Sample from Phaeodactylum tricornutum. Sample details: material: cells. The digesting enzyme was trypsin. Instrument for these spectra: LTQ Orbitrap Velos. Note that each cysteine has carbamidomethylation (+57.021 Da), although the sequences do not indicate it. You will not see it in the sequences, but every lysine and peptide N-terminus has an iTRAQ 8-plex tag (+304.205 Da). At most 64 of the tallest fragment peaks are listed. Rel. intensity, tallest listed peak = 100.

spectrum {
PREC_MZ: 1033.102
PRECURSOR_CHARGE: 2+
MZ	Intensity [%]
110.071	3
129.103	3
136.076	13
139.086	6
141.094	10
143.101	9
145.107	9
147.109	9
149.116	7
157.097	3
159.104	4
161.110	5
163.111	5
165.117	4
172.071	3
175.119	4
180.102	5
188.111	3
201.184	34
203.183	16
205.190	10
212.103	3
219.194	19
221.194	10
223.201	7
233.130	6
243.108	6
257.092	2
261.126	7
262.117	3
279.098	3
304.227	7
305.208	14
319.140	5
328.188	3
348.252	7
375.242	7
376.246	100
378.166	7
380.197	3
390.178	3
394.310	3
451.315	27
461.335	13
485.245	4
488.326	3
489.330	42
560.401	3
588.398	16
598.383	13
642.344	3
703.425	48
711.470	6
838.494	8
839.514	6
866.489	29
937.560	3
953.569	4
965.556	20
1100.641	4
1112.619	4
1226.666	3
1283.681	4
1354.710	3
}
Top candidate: AIVDYVFNGALFK
Probability correct: 99%
Mods: only the fixed ones
Calculated monoisotopic mass: 2064.1869 Da
Matched intensity: 64%
Stretches of unproven order: none
Fragment ions: 136.076 Imm-Y, 172.071 internal-NG, 243.108 internal-NGA, 262.117 internal-FN, 279.098 internal-DY, 305.208 tag ion, 319.140 internal-FNG, 348.252 a1, 376.246 b1, 378.166 internal-VDY, 451.315 y1, 461.335 a2, 489.330 b2, 560.401 a3, 588.398 b3, 598.383 y2, 703.425 b4, 711.470 y3, 838.494 a5, 839.514 y5, 866.489 b5, 937.560 a6, 953.569 y6, 965.556 b6, 1100.641 y7, 1112.619 b7, 1226.666 b8, 1283.681 b9, 1354.710 b10